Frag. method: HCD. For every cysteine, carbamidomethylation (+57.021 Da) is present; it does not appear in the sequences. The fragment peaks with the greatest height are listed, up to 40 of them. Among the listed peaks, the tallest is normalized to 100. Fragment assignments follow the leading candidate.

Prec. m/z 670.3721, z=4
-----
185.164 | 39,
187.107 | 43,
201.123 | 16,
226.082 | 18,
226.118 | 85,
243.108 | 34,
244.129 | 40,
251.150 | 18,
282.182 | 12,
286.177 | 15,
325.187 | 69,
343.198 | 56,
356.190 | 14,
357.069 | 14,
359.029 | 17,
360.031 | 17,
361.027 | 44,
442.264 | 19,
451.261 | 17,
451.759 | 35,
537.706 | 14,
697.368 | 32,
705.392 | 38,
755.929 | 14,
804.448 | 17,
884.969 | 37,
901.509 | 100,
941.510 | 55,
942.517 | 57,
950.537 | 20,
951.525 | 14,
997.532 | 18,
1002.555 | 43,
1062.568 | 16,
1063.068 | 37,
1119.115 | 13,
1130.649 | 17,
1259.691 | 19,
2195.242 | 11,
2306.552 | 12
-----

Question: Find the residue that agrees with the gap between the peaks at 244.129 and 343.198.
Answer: The gap comes to 99.069. The residue that fits is valine (V), residue mass 99.068.

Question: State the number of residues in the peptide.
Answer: It contains 23 residues.

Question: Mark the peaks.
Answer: {"SV internal": 187.107, "VT internal": 201.123, "b2-18": 226.118, "NQ internal": 243.108, "b2": 244.129, "LH internal": 251.150, "SVV internal": 286.177, "b3-18": 325.187, "b3": 343.198, "LNQ internal": 356.190, "b4": 442.264, "y8^2": 451.261, "y6": 705.392, "y7": 804.448, "y15^2": 884.969, "y8": 901.509, "y16^2": 941.510, "y9": 1002.555, "y18^2": 1062.568, "y18^2 13C": 1063.068, "y19^2": 1119.115, "y10": 1130.649, "y11": 1259.691}

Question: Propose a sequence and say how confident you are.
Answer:
1) [Carbamyl]-LSVVLNQLCVLHEKTPVSDRVTK (prob. 0.99)

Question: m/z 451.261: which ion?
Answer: At m/z 451.261: y8^2, corresponding to the last 8 residues (PVSDRVTK), charge 2+.

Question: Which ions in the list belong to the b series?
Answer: b2, b3 and b4.

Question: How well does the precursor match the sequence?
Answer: The deviation from the calculated m/z of 670.3719 is +0.3 ppm.

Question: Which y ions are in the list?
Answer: y6, y7, y8, y9, y10, y11, y15, y16, y18 and y19.